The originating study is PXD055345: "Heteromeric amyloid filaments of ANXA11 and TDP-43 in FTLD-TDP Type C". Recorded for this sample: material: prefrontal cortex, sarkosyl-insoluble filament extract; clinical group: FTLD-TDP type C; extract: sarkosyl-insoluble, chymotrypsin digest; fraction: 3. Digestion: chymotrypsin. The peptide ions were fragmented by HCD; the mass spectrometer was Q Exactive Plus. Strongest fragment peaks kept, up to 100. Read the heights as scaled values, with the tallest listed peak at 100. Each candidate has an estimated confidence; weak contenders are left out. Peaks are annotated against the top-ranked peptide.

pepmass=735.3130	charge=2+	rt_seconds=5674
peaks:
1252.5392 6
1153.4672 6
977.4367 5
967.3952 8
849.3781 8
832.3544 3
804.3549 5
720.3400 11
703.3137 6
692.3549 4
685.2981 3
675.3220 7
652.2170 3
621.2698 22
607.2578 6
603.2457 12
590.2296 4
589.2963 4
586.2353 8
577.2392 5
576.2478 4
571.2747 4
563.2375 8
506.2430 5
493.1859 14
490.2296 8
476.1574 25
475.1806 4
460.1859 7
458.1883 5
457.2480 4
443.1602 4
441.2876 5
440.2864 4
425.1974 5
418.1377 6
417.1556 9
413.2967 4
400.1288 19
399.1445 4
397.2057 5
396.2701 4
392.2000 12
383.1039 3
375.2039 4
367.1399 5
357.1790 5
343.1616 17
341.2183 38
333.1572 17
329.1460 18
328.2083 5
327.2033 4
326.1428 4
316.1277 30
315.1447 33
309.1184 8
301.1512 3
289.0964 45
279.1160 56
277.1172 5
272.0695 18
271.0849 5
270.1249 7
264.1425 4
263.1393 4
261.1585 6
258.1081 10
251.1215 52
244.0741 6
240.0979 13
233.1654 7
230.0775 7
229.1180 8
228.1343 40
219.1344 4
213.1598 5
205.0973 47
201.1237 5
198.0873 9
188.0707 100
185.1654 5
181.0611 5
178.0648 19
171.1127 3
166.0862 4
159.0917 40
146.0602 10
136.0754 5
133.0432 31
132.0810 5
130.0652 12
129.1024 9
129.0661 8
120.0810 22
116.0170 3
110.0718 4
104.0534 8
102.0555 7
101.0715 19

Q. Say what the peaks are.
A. 205.0973 y1, 333.1572 y2, 493.1859 y3, 279.1160 b2, 392.2000 b3, 506.2430 b4, 621.2698 b5, 720.3400 b6, 849.3781 b7, 977.4367 b8, 315.1447 y2-H2O, 316.1277 y2-NH3, 476.1574 y3-NH3, 703.3137 b6-NH3, 832.3544 b7-NH3, 251.1215 a2, 329.1460 internal NDV, 343.1616 internal IND, 357.1790 internal VEQ, 375.2039 internal FIN, 400.1288 internal EQC[+57.0215]-H2O, 417.1556 internal QC[+57.0215]Q, 418.1377 internal EQC[+57.0215], 458.1883 internal NDVE, 490.2296 internal FIND, 101.0715 Imm-Q, 102.0555 Imm-E, 104.0534 Imm-M, 120.0810 Imm-F, 133.0432 Imm-C(cam), 159.0917 Imm-W

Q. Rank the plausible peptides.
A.
- MFINDVEQC[+57.0215]QW (prob. 99%)